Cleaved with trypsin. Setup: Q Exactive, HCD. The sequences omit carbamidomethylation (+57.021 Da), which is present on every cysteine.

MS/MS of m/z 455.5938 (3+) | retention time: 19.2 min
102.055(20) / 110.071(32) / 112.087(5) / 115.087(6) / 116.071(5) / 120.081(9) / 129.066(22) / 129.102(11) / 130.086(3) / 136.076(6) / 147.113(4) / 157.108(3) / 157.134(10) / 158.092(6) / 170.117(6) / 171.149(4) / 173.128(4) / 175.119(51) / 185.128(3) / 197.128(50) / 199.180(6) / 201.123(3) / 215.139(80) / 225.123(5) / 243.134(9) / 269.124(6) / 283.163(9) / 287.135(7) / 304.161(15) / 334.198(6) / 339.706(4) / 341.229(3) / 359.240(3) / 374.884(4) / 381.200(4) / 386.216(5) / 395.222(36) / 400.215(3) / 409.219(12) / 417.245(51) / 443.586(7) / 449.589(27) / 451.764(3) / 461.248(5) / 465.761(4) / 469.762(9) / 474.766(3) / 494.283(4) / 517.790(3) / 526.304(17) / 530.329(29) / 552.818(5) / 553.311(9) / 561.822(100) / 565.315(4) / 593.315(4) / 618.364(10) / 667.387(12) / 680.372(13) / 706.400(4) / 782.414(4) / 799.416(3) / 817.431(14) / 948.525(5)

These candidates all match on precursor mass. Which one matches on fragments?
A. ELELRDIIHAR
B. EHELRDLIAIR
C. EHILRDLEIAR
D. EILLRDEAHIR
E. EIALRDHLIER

EIALRDHLIER, choice E.

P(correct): 99%
Explained peaks: 102.055 is a1+, 110.071 is imm. H, 112.087 is imm. R-NH3, 157.108 is y1-H2O+, 157.134 is int IA-CO, 158.092 is y1-NH3+, 175.119 is y1+, 185.128 is int IA, 215.139 is a2+, 225.123 is b2-H2O+, 243.134 is b2+, 287.135 is y2-NH3+, 304.161 is y2+, 334.198 is y5++, 341.229 is int ALR, 374.884 is y9+++, 400.215 is y3-NH3+, 409.219 is b7-H2O++, 417.245 is y3+, 449.589 is precursor-H2O+++, 461.248 is y7-NH3++, 465.761 is b8-H2O++, 469.762 is y7++, 474.766 is b8++, 517.790 is y8-NH3++, 526.304 is y8++, 530.329 is y4+, 552.818 is y9-H2O++, 553.311 is y9-NH3++, 561.822 is y9++, 618.364 is y10++, 667.387 is y5+, 680.372 is b6-H2O+, 782.414 is y6+, 817.431 is b7-H2O+, 948.525 is b8+